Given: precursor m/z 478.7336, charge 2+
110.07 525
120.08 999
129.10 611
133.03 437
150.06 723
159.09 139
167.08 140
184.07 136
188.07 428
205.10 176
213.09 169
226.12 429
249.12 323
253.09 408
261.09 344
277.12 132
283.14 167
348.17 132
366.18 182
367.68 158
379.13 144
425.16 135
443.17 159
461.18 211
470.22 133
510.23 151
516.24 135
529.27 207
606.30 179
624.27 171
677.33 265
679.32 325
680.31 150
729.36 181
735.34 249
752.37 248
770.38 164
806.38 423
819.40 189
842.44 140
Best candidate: HDISGNKW
ID confidence: 99%
Modifications: none
Elemental formula: C42H61N13O13
Calculated monoisotopic mass: 955.4512 Da
Precursor error: +1.5 ppm
Protein match: Integrin alpha-11 (ITGA11, Q9UKX5)
Precursor neutral mass: 955.453 Da
Stretches of unproven order: S4-G5
Fragment annotation: immonium H at 110.07, immonium W at 159.09, y1 at 205.10, b2 at 253.09, b3-H2O at 348.17, b3 at 366.18, b7-H2O++ at 367.68, p-NH3++ at 470.22, b5 at 510.23, b6 at 624.27, b7-NH3 at 735.34, b7 at 752.37, y7 at 819.40

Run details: The sample material stems from Homo sapiens. The sample: material: primary tumor tissue (large intestine); clinical group: colorectal adenocarcinoma; extract: HLA class I peptides (W6/32 immunoprecipitation). Enzyme: none (no digestion step). The instrument used was Orbitrap Ascend.